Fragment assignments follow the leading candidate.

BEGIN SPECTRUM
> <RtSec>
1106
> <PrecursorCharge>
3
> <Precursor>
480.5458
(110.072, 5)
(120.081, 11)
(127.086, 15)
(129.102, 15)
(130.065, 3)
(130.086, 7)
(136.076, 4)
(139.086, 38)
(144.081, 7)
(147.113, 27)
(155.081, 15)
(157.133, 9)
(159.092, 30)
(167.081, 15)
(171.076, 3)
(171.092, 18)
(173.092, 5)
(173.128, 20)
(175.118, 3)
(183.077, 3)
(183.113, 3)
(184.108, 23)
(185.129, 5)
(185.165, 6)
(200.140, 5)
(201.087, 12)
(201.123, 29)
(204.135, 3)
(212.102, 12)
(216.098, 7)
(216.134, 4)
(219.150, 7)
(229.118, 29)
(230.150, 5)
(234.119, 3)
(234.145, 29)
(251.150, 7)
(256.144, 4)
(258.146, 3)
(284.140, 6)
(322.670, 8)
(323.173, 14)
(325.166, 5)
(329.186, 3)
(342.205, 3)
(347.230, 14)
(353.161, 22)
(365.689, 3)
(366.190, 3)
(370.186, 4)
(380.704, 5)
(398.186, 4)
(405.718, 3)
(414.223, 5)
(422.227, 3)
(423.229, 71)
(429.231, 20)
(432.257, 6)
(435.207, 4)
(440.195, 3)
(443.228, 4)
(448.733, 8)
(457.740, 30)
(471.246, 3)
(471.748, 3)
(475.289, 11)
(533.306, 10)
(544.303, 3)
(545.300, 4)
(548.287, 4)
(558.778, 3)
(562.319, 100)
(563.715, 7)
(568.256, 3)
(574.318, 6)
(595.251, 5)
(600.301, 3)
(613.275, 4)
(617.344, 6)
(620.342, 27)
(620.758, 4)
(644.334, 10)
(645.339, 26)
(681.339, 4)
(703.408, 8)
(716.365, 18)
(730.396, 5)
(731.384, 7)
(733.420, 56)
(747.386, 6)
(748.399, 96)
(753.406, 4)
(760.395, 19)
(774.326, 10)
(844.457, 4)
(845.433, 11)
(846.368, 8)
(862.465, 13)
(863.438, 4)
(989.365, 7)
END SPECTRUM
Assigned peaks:
imm(H)	110.07
imm(F)	120.08
y1-H2O	129.10
y1-NH3	130.09
y1	147.11
a2	173.13
b2-H2O	183.11
y2-H2O	200.14
b2	201.12
y3-NH3	258.15
y4	435.21
y9(2+)	563.72
y8	989.37
Putative peptide: SLLHC[Carbamidomethyl]FSC[Carbamidomethyl]C[Carbamidomethyl]GAK, 90%
Modified residues: carbamidomethylation on C5, carbamidomethylation on C8 and carbamidomethylation on C9
Molecular formula: C59H94N18O18S3
Explained intensity: 12%
Backbone bonds with an ion: 5 of 11
Precursor neutral mass: 1438.616 Da
Stretches of unproven order: S1-L2, C5-C8, C9-A11
Apparently also in the isolation window: VELSTGLSR/2 at m/z 481.27, with y1 175.12, b2 229.12, b3 342.21, b4 429.23, y4 432.26, y5 533.31, y7 733.42, y8 862.47

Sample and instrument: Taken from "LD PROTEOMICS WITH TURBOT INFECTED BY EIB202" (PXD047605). Source organism: Scophthalmus maximus. Recorded for this sample: material: liver lipid droplets; time: 48 hours post-injection; treatment: PBS injection (control). Proteolysis was carried out with trypsin. Mass spectrometer: Q Exactive HF. Fragmentation method: HCD.